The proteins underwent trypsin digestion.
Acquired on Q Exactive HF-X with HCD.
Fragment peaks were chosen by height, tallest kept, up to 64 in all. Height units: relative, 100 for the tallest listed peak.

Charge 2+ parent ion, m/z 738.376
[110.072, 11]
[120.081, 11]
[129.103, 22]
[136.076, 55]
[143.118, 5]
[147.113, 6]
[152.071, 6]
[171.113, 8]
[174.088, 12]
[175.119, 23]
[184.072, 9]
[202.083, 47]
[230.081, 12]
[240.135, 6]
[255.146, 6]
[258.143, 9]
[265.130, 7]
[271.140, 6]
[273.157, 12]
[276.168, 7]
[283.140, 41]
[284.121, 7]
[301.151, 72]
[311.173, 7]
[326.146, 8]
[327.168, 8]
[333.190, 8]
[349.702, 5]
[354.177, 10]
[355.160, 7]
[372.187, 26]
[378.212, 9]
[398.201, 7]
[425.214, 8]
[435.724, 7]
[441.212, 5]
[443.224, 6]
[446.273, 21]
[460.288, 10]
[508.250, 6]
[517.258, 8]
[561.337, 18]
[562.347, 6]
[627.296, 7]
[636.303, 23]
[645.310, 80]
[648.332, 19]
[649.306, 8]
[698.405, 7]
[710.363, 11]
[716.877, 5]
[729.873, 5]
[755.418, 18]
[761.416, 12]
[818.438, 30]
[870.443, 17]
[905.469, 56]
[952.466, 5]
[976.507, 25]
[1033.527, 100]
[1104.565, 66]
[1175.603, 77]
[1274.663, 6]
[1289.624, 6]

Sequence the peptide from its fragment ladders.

The neutral mass calculated from the precursor m/z 738.376 and charge 2+ is 1474.737 Da.

With water plus a proton (19.018) as the starting point, the y ladder from the C-terminus reads:
y1 175.119: +156.101 = R
y3 333.190: +158.071 = a gap that could be A + S, or G + T
y4 446.273: +113.083 = L/I
y6 648.332: +202.059 = a gap that could be A + M, or D + S
y7 761.416: +113.084 = L/I
y8 818.438: +57.022 = G
y9 905.469: +87.031 = S
y10 976.507: +71.038 = A
y11 1033.527: +57.020 = G
y12 1104.565: +71.038 = A
y13 1175.603: +71.038 = A
y14 1274.663: +99.060 = V
Step from the final y ion to the whole peptide (MH+): 201.08 = a gap that could be N + S

With a proton (1.007) as the starting point, the b ladder from the N-terminus reads:
b2 202.083: +201.076 = a gap that could be N + S
b3 301.151: +99.068 = V
b4 372.187: +71.036 = A
b5 443.224: +71.037 = A

What the steps support is [201.076]VAAGASGL[202.059]L[158.071]R; they leave the rest open. L = Leu or Ile.

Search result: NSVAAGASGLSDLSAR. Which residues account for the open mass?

- NS: calculated 201.075, observed 201.076
- SD: calculated 202.059, observed 202.059
- SA: calculated 158.069, observed 158.071
Total: 1474.738 Da calculated, 1474.737 Da from the precursor.

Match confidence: 0.99
Marked peaks: int VA-CO 143.118, int VA 171.113, a2 174.088, y1 175.119, b2-H2O 184.072, b2 202.083, int SVA-H2O 240.135, int SVA 258.143, int AAGA 271.140, a3 273.157, b3-H2O 283.140, b3-NH3 284.121, b3 301.151, y3 333.190, b4-H2O 354.177, b4-NH3 355.160, b4 372.187, b5-H2O 425.214, b5 443.224, y4 446.273, y6 648.332, y7 761.416, y8 818.438, y9 905.469, y10 976.507, y11 1033.527, y12 1104.565, y13 1175.603, y14 1274.663